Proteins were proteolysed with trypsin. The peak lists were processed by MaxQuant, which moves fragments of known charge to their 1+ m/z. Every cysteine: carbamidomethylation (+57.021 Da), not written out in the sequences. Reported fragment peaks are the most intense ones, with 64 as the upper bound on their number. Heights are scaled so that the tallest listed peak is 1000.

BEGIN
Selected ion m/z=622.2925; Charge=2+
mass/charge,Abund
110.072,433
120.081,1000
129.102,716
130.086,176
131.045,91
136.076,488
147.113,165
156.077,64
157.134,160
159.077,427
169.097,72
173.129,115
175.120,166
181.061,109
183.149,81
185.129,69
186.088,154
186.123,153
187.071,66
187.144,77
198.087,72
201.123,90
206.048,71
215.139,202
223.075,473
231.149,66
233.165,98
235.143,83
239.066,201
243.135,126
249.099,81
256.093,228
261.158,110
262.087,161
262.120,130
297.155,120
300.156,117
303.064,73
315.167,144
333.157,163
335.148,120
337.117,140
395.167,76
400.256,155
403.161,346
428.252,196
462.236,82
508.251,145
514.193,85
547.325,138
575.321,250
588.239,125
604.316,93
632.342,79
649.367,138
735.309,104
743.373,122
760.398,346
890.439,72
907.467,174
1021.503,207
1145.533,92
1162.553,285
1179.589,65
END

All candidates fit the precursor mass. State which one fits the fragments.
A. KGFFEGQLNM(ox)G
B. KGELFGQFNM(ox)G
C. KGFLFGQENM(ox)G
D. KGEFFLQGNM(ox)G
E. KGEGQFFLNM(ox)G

Answer: B, KGELFGQFNM(ox)G. Counting the matched b and y ions gives 5 for A, 10 for B, 5 for C, 7 for D and 6 for E.

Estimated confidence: confident
Fragment annotation:
120.081,imm F
159.077,y2-CH4SO
169.097,b2-NH3
186.123,b2
223.075,y2
297.155,b3-H2O
300.156,int. GEL
315.167,b3
333.157,int. FGQ
337.117,y3
400.256,a4
428.252,b4
547.325,a5
575.321,b5
632.342,b6
743.373,b7-NH3
760.398,b7
890.439,b8-NH3
907.467,b8
1021.503,b9